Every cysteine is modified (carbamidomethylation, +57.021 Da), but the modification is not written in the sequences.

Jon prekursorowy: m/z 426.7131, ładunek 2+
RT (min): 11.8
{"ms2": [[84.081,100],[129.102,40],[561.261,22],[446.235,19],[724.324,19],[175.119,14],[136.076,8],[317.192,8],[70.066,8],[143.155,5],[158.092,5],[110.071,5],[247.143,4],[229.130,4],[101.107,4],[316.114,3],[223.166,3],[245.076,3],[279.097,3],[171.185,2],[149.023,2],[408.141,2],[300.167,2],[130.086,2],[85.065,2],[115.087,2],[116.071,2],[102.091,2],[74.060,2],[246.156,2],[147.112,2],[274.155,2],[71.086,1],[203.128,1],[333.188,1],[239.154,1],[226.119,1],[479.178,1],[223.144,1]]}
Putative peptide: KYDEAAR
How sure: 0.99
Formula: C36H57N11O13
Mass error: -2.4 ppm
Bond coverage: 6 of 6
Precursor neutral mass: 851.412 Da
Peaks accounted for:
84.081,imm K-NH3
561.261,y5
446.235,y4
724.324,y6
175.119,y1
136.076,imm Y
317.192,y3
158.092,y1-NH3
229.130,y2-NH3
101.107,a1
316.114,int DEA
408.141,int YDE
300.167,y3-NH3
246.156,y2
274.155,b2-H2O
479.178,int YDEA

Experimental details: The sample analysed here came from Schistosoma mansoni. Experimental condition: material: male head; time: adult, 45 days after mouse infection; sex: male. Proteins were proteolysed with trypsin.